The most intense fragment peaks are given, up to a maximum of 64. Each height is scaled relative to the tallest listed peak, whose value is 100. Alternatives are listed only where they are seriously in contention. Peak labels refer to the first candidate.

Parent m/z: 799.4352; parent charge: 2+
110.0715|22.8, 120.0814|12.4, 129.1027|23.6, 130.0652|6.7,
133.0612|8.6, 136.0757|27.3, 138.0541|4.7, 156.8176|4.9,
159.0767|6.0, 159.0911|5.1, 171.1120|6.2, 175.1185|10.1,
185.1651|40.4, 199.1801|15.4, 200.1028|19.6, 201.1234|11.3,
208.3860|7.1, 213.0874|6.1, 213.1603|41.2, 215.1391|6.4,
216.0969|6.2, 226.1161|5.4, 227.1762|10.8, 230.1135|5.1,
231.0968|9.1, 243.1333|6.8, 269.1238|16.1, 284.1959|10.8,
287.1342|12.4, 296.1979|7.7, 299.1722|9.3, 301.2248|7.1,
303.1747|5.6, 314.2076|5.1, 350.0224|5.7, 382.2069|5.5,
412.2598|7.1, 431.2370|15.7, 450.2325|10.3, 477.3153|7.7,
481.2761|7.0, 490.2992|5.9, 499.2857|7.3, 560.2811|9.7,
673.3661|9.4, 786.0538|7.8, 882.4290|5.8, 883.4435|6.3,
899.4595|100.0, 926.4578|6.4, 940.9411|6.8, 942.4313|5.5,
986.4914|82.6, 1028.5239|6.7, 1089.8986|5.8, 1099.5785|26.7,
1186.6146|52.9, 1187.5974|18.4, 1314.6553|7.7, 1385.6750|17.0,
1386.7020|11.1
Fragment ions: VA internal = 171.1120, y1 = 175.1185, a2 = 185.1651, AQ internal = 200.1028, SL internal = 201.1234, b2 = 213.1603, EL-CO internal = 215.1391, QS internal = 216.0969, EL internal = 243.1333, AQS-H2O internal = 269.1238, b3 = 284.1959, AQS internal = 287.1342, VAQ internal = 299.1722, y2 = 303.1747, b4 = 412.2598, y3 = 431.2370, y7^2 = 450.2325, b5-H2O = 481.2761, b5 = 499.2857, y4 = 560.2811, y5 = 673.3661, y7-NH3 = 882.4290, y7 = 899.4595, y8 = 986.4914, y9 = 1099.5785, y10 = 1186.6146, y11 = 1314.6553, y12 = 1385.6750
Peptide call: IVAQSLSPELEQQR - secure
Mods: none
Chemical formula: C68H116N20O24
Monoisotopic mass: 1596.8471 Da
Mass error: +5.4 ppm
Intensity explained: 65%
Bonds covered: 11 of 13
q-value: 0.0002
Precursor neutral mass: 1596.856 Da
Order not fixed by the main ion series: I1-V2, P8-E9

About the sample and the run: The sample was digested using trypsin. Acquired on Q Exactive with HCD.